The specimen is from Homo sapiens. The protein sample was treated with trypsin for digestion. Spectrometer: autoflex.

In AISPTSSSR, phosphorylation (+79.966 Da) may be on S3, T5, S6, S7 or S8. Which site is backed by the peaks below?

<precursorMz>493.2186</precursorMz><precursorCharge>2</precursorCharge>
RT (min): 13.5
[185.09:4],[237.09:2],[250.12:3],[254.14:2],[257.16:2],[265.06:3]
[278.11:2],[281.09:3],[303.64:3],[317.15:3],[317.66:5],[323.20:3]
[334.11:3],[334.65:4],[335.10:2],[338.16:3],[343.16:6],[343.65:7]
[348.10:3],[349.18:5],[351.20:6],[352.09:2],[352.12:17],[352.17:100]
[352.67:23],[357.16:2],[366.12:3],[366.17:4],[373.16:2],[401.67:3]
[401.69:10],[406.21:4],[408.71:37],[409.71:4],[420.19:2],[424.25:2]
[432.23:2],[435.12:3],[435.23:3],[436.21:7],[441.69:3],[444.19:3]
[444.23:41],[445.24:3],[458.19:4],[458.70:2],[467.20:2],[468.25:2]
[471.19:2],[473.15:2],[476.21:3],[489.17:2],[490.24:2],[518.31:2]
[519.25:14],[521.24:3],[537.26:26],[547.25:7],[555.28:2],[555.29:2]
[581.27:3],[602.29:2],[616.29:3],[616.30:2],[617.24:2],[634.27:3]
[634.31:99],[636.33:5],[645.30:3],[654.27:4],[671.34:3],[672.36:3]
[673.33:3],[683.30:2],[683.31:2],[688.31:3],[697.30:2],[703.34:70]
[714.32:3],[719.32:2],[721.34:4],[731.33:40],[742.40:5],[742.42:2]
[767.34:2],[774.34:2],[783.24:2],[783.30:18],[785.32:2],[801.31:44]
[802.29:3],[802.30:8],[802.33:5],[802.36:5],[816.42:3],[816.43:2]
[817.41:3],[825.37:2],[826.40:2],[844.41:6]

The site of modification is S3; the peptide is AIS(+79.97)PTSSSR. b_3+ at 352.12, y_5+ at 537.26 and y_6+ at 634.31 will fit S3 but will not fit T5. There is a fit between b_3+ at 352.12, y_5+ at 537.26 and y_6+ at 634.31 and S3, and none between b_3+ at 352.12, y_5+ at 537.26 and y_6+ at 634.31 and S6. The evidence from b_3+ at 352.12, y_5+ at 537.26 and y_6+ at 634.31 fits S3 and not S7.

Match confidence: high, 99%
Interpreted peaks: 349.18 -> y_3+ | 436.21 -> y_4+ | 537.26 -> y_5+ | 634.31 -> y_6+ | 317.66 -> y_6++ | 801.31 -> y_7+ | 352.12 -> b_3+ | 519.25 -> y_5-H2O+ | 616.30 -> y_6-H2O+ | 703.34 -> y_7-H3PO4+ | 783.30 -> y_7-H2O+ | 352.17 -> y_7-H3PO4++ | 816.42 -> y_8-H3PO4+ | 408.71 -> y_8-H3PO4++ | 334.11 -> b_3-H2O+ | 351.20 -> b_4-H3PO4+ | 444.23 -> p-H3PO4++ | 265.06 -> internal S(+79.97)P | 281.09 -> internal IS(+79.97)